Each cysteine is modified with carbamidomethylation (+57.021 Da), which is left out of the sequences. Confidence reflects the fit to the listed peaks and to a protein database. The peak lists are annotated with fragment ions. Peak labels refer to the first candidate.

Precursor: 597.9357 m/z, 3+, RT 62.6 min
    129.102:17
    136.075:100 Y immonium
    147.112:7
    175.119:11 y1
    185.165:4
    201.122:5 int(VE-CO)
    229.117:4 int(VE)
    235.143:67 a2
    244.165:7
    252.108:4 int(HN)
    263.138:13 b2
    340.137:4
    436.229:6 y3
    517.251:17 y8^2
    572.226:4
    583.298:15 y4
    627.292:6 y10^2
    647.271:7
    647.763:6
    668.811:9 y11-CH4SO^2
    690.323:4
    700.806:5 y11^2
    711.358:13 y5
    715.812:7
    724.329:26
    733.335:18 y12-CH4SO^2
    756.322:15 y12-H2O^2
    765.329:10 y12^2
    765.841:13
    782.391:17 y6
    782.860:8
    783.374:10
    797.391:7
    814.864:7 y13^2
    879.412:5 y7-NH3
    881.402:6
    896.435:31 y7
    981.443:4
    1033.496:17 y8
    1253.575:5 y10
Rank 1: YVEM[+15.9949]GYHNAQFNFR (confidence 99%)
Modified residues: oxidation on M4 | Chemical formula: C81H110N22O23S | Precursor mass error: +1.0 ppm | Intensity explained: 74% | Bonds covered: 11 of 13 | From protein: CotJC protein (BATR1942_10415, A0ABM5LYM1) | Residues whose order the peaks leave open: G5-Y6, N12-F13

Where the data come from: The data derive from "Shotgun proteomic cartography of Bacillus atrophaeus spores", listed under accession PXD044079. Origin (species): Bacillus atrophaeus ATCC 9372. Recorded for this sample: strain: ATCC 9372; material: spores; extract: SDS-PAGE single band, trypsin digest. Proteolysis: trypsin. The mass spectrometer was Q Exactive HF.